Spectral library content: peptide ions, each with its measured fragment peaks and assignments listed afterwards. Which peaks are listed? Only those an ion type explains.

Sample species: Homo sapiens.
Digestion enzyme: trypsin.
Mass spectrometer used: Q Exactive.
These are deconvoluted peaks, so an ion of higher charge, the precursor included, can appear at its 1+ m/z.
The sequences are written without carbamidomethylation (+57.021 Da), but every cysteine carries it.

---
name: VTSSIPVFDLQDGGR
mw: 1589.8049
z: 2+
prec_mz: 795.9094
mzs: [120.081, 147.077, 157.061, 158.093, 169.134, 171.077, 173.129, 175.072, 175.119, 183.113, 189.087, 197.129, 201.124, 242.150, 270.145, 288.156, 289.162, 357.177, 375.187, 389.204, 404.189, 459.224, 460.278, 470.263, 488.275, 532.248, 645.332, 760.358, 907.427, 1006.498, 1085.536, 1086.525, 1103.548, 1216.635]
intensities: [17, 11, 18, 14, 102, 34, 102, 17, 51, 71, 22, 74, 254, 22, 161, 21, 231, 257, 58, 31, 21, 28, 69, 61, 18, 22, 165, 59, 147, 43, 10, 25, 999, 20]
ion: ["Imm-F", "internal-SS-CO", "internal-SS-H2O", "y1-NH3", "internal-PV-CO", "internal-TS-H2O", "a2", "internal-SS", "y1", "b2-H2O", "internal-TS", "internal-PV", "b2", "internal-LQ", "b3-H2O", "b3", "y3", "b4-H2O", "b4", "internal-TSSI", "y4", "internal-PVFD", "a5", "b5-H2O", "b5", "y5", "y6", "y7", "y8", "y9", "y10-H2O", "y10-NH3", "y10", "y11"]
Probability correct: 0.99